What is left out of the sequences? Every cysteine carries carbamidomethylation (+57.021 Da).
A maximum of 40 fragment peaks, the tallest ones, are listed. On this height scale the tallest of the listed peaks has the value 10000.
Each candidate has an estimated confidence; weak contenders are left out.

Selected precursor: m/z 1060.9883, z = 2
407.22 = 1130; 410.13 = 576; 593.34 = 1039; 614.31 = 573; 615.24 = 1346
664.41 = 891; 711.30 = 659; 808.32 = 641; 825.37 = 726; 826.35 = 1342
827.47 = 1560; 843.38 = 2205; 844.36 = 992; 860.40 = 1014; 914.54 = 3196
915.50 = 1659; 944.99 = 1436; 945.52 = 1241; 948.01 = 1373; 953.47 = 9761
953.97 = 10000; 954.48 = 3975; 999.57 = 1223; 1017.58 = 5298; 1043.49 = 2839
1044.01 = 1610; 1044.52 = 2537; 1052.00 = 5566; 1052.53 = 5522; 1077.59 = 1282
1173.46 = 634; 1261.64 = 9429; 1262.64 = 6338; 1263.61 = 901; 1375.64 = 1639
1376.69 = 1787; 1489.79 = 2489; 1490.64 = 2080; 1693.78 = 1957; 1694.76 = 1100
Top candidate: QSPDGFNNPSYSYAWFLK (confidence 0.99)
Modified residues: none
Molecular formula: C100H133N23O29
Precursor mass error: -0.9 ppm
Stretches of unproven order: Q1-S2, P3-D4, G5-F6, P9-S10, F16-K18
Assignments:
407.22 = 1130 y3; 410.13 = 576 b4-H2O; 593.34 = 1039 y4; 614.31 = 573 b6-H2O; 615.24 = 1346 b6-NH3
664.41 = 891 y5; 711.30 = 659 none; 808.32 = 641 none; 825.37 = 726 none; 826.35 = 1342 none
827.47 = 1560 y6; 843.38 = 2205 b8-NH3; 844.36 = 992 b8-NH3 isotope; 860.40 = 1014 b8; 914.54 = 3196 y7
915.50 = 1659 y7 isotope; 944.99 = 1436 none; 945.52 = 1241 none; 948.01 = 1373 none; 953.47 = 9761 y16 2+
953.97 = 10000 none; 954.48 = 3975 none; 999.57 = 1223 none; 1017.58 = 5298 none; 1043.49 = 2839 none
1044.01 = 1610 none; 1044.52 = 2537 none; 1052.00 = 5566 precursor-H2O 2+; 1052.53 = 5522 none; 1077.59 = 1282 y8
1173.46 = 634 none; 1261.64 = 9429 y10; 1262.64 = 6338 y10 isotope; 1263.61 = 901 none; 1375.64 = 1639 y11
1376.69 = 1787 none; 1489.79 = 2489 y12; 1490.64 = 2080 y12 isotope; 1693.78 = 1957 y14; 1694.76 = 1100 y14 isotope

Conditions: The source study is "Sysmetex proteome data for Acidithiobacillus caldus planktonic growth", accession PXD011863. Origin (species): Acidithiobacillus caldus. Sample conditions: material: planktonic cells. The protease here was trypsin. The data come from LTQ Orbitrap Elite. Expect fragment mass errors of up to 0.5 m/z.